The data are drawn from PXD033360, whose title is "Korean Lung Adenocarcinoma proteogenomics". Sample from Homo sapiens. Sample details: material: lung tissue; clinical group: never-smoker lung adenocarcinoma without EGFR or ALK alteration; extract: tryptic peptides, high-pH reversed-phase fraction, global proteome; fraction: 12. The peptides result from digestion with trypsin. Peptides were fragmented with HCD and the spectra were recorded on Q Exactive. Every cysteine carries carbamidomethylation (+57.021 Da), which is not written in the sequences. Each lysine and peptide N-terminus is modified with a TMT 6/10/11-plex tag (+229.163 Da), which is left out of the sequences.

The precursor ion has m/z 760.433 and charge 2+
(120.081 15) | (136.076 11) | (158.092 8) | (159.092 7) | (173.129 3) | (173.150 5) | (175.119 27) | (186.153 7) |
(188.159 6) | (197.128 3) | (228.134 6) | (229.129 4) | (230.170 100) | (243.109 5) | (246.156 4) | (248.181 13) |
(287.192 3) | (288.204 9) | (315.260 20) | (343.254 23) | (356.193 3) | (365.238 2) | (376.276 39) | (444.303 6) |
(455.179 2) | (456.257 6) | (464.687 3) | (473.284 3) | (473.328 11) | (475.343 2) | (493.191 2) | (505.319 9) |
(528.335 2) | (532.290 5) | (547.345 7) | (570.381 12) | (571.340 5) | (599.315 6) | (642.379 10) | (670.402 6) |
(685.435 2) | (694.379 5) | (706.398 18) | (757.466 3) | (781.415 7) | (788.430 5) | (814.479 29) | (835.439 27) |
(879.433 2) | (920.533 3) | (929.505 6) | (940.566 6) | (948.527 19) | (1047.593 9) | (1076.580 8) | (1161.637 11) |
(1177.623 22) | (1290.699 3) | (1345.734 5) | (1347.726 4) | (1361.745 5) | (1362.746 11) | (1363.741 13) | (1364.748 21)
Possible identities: {"ITFDEIVNIAR": "very likely, 90%"}
Monoisotopic mass: 1518.8609 Da
Intensity explained: 57%
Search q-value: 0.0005
Protein match: Large ribosomal subunit protein uL11 (RPL12, P30050)
Taxon: Homo sapiens
Peptide ends: one end was not made by the enzyme
Ion assignments: 120.081: imm(F), 158.092: y1-17, 175.119: y1, 228.134: NI internal, 229.129: y2-17, 230.170: whole tag, 246.156: y2, 315.260: a1, 343.254: b1, 444.303: b2, 456.257: y4-17, 473.284: y4, 493.191: TFDE internal, 685.435: y6, 706.398: b4, 814.479: y7, 835.439: b5, 920.533: a6, 929.505: y8, 948.527: b6, 1047.593: b7, 1076.580: y9, 1161.637: b8, 1177.623: y10